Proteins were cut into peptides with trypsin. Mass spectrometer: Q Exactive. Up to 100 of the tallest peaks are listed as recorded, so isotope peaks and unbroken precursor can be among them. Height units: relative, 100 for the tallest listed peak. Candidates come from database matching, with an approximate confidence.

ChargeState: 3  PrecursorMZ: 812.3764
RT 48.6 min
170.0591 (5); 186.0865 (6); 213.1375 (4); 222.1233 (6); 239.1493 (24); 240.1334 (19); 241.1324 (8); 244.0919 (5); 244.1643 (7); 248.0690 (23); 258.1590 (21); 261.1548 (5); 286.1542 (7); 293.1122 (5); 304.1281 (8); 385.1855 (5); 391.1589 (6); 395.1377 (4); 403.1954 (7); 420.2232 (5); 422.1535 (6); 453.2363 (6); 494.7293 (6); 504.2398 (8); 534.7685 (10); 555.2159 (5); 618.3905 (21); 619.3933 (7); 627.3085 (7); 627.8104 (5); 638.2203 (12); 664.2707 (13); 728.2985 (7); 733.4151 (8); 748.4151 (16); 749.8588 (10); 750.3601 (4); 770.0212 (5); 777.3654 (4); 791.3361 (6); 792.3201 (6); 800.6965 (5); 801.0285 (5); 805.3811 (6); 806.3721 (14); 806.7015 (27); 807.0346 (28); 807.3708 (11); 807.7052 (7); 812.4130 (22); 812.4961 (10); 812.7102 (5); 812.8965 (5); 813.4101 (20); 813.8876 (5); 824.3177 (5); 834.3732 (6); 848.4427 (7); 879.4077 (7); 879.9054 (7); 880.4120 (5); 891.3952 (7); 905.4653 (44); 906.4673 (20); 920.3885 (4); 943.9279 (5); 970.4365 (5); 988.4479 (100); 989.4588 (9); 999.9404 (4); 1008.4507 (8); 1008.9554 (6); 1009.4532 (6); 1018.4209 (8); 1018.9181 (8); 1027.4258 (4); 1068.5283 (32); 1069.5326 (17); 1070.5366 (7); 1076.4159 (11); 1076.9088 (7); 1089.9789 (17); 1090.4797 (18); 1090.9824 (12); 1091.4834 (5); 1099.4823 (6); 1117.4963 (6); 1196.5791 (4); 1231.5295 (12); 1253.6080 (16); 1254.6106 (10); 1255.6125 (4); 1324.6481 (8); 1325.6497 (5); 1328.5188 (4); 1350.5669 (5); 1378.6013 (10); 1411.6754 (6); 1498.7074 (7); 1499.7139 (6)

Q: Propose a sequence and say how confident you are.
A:
#1 QKYEEMQSSAGQYGDDLRTTK - 99%

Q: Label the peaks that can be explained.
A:
| m/z | ion |
|---|---|
| 618.3905 | y5 |
| 733.4151 | y6 |
| 848.4427 | y7 |
| 905.4653 | y8 |
| 453.2363 | y8(2+) |
| 1068.5283 | y9 |
| 534.7685 | y9(2+) |
| 1196.5791 | y10 |
| 1253.6080 | y11 |
| 627.3085 | y11(2+) |
| 1324.6481 | y12 |
| 1411.6754 | y13 |
| 1498.7074 | y14 |
| 749.8588 | y14(2+) |
| 879.4077 | y16(2+) |
| 943.9279 | y17(2+) |
| 1008.4507 | y18(2+) |
| 1089.9789 | y19(2+) |
| 420.2232 | b3 |
| 805.3811 | y15-NH3(2+) |
| 999.9404 | y18-NH3(2+) |
| 239.1493 | b2-H2O |
| 240.1334 | b2-NH3 |
| 403.1954 | b3-NH3 |
| 791.3361 | b6-H2O |
| 792.3201 | b6-NH3 |
| 1350.5669 | b12-NH3 |
| 806.3721 | prec-H2O(3+) |
| 806.7015 | prec-NH3(3+) |
| 186.0865 | int(GQ) |
| 293.1122 | int(YE) |
| 422.1535 | int(YEE) |
| 619.3933 | y5 iso1 |
| 627.8104 | y11(2+) iso1 |
| 750.3601 | y14(2+) iso1 |
| 807.0346 | prec-NH3(3+) iso1 |
| 807.3708 | prec-NH3(3+) iso2 |
| 807.7052 | prec-NH3(3+) iso3 |
| 879.9054 | y16(2+) iso1 |
| 880.4120 | y16(2+) iso2 |
| 906.4673 | y8 iso1 |
| 1008.9554 | y18(2+) iso1 |
| 1009.4532 | y18(2+) iso2 |
| 1069.5326 | y9 iso1 |
| 1070.5366 | y9 iso2 |
| 1090.4797 | y19(2+) iso1 |
| 1090.9824 | y19(2+) iso2 |
| 1091.4834 | y19(2+) iso3 |
| 1254.6106 | y11 iso1 |
| 1255.6125 | y11 iso2 |
| 1325.6497 | y12 iso1 |
| 1499.7139 | y14 iso1 |

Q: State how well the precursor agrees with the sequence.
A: Taking 812.3763 as the calculated m/z, the error equals +0.1 ppm.

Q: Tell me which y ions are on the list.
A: y5, y6, y7, y8, y9, y10, y11, y12, y13, y14, y16, y17, y18 and y19.

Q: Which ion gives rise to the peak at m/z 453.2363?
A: The peak at m/z 453.2363 is y8(2+): the last 8 residues (GDDLRTTK), charge 2+.

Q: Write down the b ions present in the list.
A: b3.